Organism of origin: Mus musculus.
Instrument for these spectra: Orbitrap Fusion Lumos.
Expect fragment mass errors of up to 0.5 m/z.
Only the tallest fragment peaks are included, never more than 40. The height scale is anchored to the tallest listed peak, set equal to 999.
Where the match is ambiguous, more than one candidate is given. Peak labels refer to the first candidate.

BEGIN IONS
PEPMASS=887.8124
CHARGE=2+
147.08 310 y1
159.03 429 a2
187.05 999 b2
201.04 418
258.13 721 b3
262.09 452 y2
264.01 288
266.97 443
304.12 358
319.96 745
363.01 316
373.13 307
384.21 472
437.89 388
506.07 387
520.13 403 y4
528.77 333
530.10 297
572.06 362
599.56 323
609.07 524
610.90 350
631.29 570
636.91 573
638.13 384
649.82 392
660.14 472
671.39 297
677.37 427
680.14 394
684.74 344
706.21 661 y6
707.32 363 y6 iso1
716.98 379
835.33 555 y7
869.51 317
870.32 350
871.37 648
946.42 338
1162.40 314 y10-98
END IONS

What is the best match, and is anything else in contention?
GEAEQS[+79.9663]EEEGEEEDK
Match confidence: 99%